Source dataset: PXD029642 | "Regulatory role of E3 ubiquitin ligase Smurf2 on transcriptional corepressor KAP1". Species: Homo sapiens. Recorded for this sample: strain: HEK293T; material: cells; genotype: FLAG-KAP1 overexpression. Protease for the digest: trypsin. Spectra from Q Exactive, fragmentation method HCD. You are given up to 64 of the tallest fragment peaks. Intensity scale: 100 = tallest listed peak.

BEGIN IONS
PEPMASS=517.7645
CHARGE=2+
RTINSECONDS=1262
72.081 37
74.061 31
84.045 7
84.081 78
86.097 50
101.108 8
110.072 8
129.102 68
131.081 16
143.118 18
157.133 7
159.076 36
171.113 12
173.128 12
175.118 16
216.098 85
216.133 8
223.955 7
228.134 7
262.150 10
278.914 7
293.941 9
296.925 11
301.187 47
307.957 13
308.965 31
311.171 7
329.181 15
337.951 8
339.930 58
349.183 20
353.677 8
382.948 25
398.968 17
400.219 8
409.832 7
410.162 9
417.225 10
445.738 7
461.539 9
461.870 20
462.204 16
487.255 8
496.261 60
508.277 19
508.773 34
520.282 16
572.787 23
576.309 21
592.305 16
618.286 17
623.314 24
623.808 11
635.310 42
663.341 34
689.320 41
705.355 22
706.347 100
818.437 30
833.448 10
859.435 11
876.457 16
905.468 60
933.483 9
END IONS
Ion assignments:
  175.12 y1
  262.15 y2
  349.18 y3
  520.28 y4
  635.31 y5
  706.35 y6
  353.68 y6++
  876.46 y8
  159.08 b2
  216.10 b3
  329.18 b4
  400.22 b5
  618.29 y5-NH3
  689.32 y6-NH3
  311.17 b4-H2O
  74.06 a1
  131.08 a2
  301.19 a4
  228.13 internal GGL
  86.10 Imm-L/I
Top hit: TGGLADK(+43.01)SSR 0.90
Chemical formula: C40H71N15O17
Calculated monoisotopic mass: 1033.5152 Da
Error: -0.8 ppm
Explained intensity: 39%
Backbone bonds with an ion: 8 of 9
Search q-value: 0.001
From protein: Kinesin-like protein KIF11 (KIF11, P52732)
Neutral mass: 1033.514 Da